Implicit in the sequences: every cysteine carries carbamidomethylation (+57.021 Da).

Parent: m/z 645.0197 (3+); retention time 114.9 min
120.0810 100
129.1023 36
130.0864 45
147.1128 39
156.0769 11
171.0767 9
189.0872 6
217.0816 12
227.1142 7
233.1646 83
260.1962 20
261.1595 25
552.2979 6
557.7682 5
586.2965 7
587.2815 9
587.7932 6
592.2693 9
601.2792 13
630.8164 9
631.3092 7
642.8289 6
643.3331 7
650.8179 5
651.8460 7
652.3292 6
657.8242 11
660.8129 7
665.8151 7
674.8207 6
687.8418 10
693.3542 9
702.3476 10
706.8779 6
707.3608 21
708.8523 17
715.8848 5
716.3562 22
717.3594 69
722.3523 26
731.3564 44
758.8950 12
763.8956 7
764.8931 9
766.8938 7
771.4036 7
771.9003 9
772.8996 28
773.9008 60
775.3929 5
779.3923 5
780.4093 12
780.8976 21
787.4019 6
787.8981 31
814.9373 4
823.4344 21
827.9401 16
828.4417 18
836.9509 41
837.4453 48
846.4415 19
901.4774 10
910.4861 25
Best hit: LFLEQIHVLENSLVLK and a calcium ion in place of two protons (+37.947 Da), position not fixed by the fragments (probable, 90%)
Labelled peaks: {"147.11": "y1", "260.20": "y2", "715.88": "y12(2+)", "780.41": "y13(2+)", "836.95": "y14(2+)", "910.49": "y15(2+)", "261.16": "b2", "630.82": "b10(2+)", "687.84": "b11(2+)", "731.36": "b12(2+)", "787.90": "b13(2+)", "129.10": "y1-H2O", "130.09": "y1-NH3", "706.88": "y12-H2O(2+)", "771.40": "y13-H2O(2+)", "771.90": "y13-NH3(2+)", "827.94": "y14-H2O(2+)", "901.48": "y15-H2O(2+)", "722.35": "b12-H2O(2+)", "779.39": "b13-NH3(2+)", "233.16": "a2", "120.08": "imm(F)", "828.44": "y14-H2O(2+) M+1", "837.45": "y14(2+) M+1"}

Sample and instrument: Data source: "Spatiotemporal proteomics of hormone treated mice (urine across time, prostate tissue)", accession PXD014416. Species of origin: Mus musculus. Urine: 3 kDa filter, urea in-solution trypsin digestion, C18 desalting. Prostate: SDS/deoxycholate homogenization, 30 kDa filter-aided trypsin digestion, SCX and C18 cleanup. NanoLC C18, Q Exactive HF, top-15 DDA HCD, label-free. Peptides were produced with trypsin as the protease. Fragmentation type: HCD.